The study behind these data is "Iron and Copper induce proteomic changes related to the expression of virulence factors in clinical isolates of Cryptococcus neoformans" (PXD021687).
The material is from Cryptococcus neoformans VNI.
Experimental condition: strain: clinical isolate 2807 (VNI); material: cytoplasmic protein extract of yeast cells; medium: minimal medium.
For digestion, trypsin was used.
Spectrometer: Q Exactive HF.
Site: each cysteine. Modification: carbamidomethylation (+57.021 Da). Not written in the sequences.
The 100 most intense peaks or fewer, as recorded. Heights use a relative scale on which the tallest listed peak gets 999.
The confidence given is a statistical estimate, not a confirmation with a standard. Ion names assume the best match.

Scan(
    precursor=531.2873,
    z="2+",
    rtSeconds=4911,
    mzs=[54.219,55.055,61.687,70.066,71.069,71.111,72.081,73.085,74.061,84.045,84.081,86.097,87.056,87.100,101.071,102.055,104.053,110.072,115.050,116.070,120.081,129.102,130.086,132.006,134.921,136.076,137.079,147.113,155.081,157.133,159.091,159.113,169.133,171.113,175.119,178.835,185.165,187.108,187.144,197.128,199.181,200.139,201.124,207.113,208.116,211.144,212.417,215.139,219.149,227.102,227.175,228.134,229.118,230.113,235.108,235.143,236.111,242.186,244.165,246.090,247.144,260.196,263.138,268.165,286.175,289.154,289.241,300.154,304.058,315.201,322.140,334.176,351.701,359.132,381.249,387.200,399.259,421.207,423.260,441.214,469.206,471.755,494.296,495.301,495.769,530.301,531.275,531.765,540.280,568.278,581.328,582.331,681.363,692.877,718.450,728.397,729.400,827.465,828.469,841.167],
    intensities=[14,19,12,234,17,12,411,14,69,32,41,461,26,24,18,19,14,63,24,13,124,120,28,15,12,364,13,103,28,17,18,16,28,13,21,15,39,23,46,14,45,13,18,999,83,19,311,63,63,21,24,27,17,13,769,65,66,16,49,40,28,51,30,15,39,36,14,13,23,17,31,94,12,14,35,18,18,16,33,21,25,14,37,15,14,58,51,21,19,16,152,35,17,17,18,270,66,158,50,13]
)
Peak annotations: immonium V 72.081, immonium V isotope 73.085, immonium K-NH3 84.081, immonium L/I 86.097, immonium L/I isotope 87.100, immonium F 120.081, y1-H2O 129.102, y1-NH3 130.086, immonium Y 136.076, immonium Y isotope 137.079, y1 147.113, a2 207.113, a2 isotope 208.116, VF-CO internal 219.149, b2 235.108, YV-CO internal 235.143, b2 isotope 236.111, y2-H2O 242.186, VF internal 247.144, y2 260.196, YV internal 263.138, SAY internal 322.140, b3 334.176, y3 423.260, FSAY internal 469.206, y4 494.296, y4 isotope 495.301, y8²⁺ 495.769, a5 540.280, b5 568.278, y5 581.328, y5 isotope 582.331, y6 728.397, y6 isotope 729.400, y7 827.465, y7 isotope 828.469
Plausible peptides:
1. AYVFSAYIK, probability 0.99
Modifications: none
Theoretical neutral mass: 1060.5593 Da
Explained intensity: 70%
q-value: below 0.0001
Species: Cryptococcus neoformans
Measured neutral mass: 1060.560 Da